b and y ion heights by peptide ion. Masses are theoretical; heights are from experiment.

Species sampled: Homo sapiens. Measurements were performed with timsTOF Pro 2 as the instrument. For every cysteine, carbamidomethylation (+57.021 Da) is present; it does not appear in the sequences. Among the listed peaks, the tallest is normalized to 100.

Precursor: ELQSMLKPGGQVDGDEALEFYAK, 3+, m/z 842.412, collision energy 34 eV
243.134 [12] [b2]
371.193 [37] [b3]
381.213 [30] [y3]
421.226 [31] [y7++]
458.225 [31] [b4]
528.282 [29] [y4]
543.261 [30] [y9++]
585.303 [24] [b11++]
589.265 [35] [b5]
629.285 [32] [y11++]
634.837 [20] [b12++]
657.324 [52] [y5]
678.820 [15] [y12++]
702.349 [43] [b6]
720.861 [36] [b14++]
770.408 [57] [y6]
771.360 [11] [y14++]
830.444 [3] [b7]
841.445 [53] [y7]
842.896 [31] [b16++]
848.397 [47] [y16++]
878.415 [66] [b17++]
912.444 [81] [y17++]
968.986 [96] [y18++]
970.488 [84] [y8]
984.518 [21] [b9]
1034.506 [39] [y19++]
1041.540 [18] [b10]
1078.022 [100] [y20++]
1085.515 [3] [y9]
1142.052 [66] [y21++]
1142.536 [58] [y10]
1169.598 [23] [b11]
1257.563 [31] [y11]
1268.667 [34] [b12]
1356.632 [16] [y12]
1383.694 [10] [b13]
1598.733 [21] [y15]

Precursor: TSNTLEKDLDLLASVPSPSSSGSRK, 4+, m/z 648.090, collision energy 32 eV
390.246 [16] [y3]
403.212 [29] [y8++]
404.178 [19] [b4]
495.254 [100] [y10++]
517.262 [11] [b5]
534.299 [16] [y5]
544.788 [34] [y11++]
559.272 [55] [b10++]
588.304 [41] [y12++]
615.814 [22] [b11++]
621.331 [41] [y6]
623.823 [22] [y13++]
646.304 [15] [b6]
672.356 [22] [b12++]
707.875 [32] [b13++]
708.363 [14] [y7]
805.416 [51] [y8]
889.426 [16] [b8]
892.448 [24] [y9]
989.501 [18] [y10]
1088.569 [11] [y11]
1117.537 [10] [b10]
1230.621 [12] [b11]

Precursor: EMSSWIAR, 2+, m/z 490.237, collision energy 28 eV
246.156 [15] [y2]
348.122 [15] [b3]
359.240 [16] [y3]
545.319 [49] [y4]
632.352 [34] [y5]
719.383 [100] [y6]
850.424 [9] [y7]

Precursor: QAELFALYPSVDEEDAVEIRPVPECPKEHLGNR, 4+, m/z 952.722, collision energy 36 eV
329.146 [53] [b3]
346.183 [31] [y3]
442.230 [54] [b4]
589.298 [77] [b5]
596.326 [29] [y5]
660.335 [40] [b6]
725.369 [53] [y6]
766.886 [62] [y13++]
773.419 [100] [b7]
901.478 [60] [y15++]
936.483 [64] [b8]
1015.534 [21] [y17++]
1033.535 [38] [b9]
1051.052 [40] [y18++]
1108.566 [64] [y19++]
1110.547 [31] [y9]
1173.087 [39] [y20++]
1237.608 [29] [y21++]
1295.122 [44] [y22++]
1334.663 [22] [b12]
1336.643 [41] [y11]
1344.656 [19] [y23++]
1388.172 [29] [y24++]
1436.698 [23] [y25++]

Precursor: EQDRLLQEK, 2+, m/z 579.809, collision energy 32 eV
276.155 [43] [y2]
517.298 [32] [y4]
529.237 [49] [b4]
642.321 [29] [b5]
755.405 [45] [b6]
786.483 [100] [y6]
883.463 [55] [b7]
901.510 [61] [y7]
1012.506 [76] [b8]

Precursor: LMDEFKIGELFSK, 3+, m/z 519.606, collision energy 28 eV
381.213 [74] [y3]
489.201 [41] [b4]
494.297 [49] [y4]
532.260 [72] [b9++]
599.329 [100] [y10++]
656.843 [55] [y11++]
662.336 [16] [b11++]
680.361 [79] [y6]
722.363 [53] [y12++]
793.445 [63] [y7]
921.540 [36] [y8]
1068.609 [39] [y9]